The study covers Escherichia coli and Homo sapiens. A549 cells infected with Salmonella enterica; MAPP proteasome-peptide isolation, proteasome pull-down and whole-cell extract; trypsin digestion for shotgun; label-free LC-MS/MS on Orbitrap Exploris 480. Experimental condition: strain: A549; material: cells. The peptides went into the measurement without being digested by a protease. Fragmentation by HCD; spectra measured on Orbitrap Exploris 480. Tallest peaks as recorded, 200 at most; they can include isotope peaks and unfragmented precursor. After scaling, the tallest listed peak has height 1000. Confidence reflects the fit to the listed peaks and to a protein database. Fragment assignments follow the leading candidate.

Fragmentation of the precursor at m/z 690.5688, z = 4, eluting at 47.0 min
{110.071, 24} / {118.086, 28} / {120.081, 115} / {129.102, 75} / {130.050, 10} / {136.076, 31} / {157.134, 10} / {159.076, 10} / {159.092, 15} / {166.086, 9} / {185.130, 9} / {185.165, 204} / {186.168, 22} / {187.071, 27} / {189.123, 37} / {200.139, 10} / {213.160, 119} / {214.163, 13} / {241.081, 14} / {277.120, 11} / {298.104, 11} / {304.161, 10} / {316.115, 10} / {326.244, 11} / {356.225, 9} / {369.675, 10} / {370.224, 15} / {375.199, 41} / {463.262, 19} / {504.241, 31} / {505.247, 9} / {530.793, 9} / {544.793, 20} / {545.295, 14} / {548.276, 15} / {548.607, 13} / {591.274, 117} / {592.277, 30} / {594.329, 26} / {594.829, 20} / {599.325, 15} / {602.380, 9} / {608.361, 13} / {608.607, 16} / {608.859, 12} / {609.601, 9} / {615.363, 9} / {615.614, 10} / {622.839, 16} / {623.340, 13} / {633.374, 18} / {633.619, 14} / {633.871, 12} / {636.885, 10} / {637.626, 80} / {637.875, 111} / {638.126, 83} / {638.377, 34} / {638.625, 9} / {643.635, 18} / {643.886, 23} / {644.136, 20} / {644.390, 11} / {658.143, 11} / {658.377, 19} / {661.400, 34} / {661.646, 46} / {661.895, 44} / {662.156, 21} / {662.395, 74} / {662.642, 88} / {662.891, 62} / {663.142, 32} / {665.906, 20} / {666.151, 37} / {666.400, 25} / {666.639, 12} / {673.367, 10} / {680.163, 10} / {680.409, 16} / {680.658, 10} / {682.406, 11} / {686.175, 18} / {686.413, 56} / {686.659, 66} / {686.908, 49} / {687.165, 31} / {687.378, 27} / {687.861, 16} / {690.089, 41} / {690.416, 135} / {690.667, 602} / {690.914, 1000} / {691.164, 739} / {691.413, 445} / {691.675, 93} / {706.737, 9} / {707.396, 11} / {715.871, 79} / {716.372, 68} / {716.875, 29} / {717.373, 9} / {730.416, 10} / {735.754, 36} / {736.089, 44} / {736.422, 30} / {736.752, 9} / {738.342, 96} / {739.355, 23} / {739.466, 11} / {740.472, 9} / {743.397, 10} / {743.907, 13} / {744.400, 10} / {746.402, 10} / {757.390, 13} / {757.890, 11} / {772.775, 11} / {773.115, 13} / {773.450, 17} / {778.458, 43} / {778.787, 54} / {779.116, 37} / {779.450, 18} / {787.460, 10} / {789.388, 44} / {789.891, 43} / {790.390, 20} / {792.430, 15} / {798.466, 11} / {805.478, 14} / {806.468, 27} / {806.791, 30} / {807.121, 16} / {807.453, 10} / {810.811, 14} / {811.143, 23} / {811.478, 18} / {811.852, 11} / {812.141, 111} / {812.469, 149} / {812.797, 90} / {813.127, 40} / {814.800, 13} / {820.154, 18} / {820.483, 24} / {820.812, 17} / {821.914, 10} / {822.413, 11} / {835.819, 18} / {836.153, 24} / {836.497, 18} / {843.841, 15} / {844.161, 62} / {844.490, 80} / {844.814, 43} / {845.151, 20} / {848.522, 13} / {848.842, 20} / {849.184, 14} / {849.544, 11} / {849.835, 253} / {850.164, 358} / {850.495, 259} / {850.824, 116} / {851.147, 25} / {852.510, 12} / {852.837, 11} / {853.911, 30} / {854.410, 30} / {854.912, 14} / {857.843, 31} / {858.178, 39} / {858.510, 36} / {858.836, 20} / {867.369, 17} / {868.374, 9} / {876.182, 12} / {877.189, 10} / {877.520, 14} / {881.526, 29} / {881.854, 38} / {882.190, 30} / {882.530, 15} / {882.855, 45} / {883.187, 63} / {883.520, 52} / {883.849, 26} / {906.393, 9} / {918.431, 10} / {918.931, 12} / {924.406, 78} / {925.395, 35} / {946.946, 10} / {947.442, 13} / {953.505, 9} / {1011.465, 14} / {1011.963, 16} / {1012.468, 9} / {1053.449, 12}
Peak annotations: y2 +RE = 304.161, y3 +A = 375.199, y4 +E = 504.241, y5 +S = 591.274, y6 +F = 738.342, y6++ = 369.675, y8 +GE = 924.406, y9 +E = 1053.449, b5 = 602.380, b6++ +H = 370.224, b7++ +W = 463.262, b8++ +Y = 544.793, b9++ +V = 594.329, b10++ +G = 622.839, b12++ +EG = 715.871, b13++ +M(+15.99) = 789.388, b14++ +E = 853.911, b15++ +E = 918.431, b16++ +G = 946.946, b17++ +E = 1011.465, y1-H2O = 130.050, y8-H2O = 906.393, int. EEG-H2O = 298.104, int. EEG = 316.115, imm. H = 110.071, imm. F = 120.081, imm. Y = 136.076, imm. W = 159.092, y4 isotope = 505.247, b8++ isotope = 545.295, y5 isotope = 592.277, b9++ isotope = 594.829, b10++ isotope = 623.340, b12++ isotope = 716.372, b12++ 2nd isotope = 716.875, b12++ 3rd isotope = 717.373, b13++ isotope = 789.891, b13++ 2nd isotope = 790.390, b14++ isotope = 854.410, b14++ 2nd isotope = 854.912, b15++ isotope = 918.931, b16++ isotope = 947.442, b17++ isotope = 1011.963, b17++ 2nd isotope = 1012.468
Candidate peptides: {"KRAFVHWYVGEGM(+15.99)EEGEFSEARE": 0.99}
Calculated mass: 2758.2446 Da | Mass error: +0.6 ppm | Explained intensity: 13% | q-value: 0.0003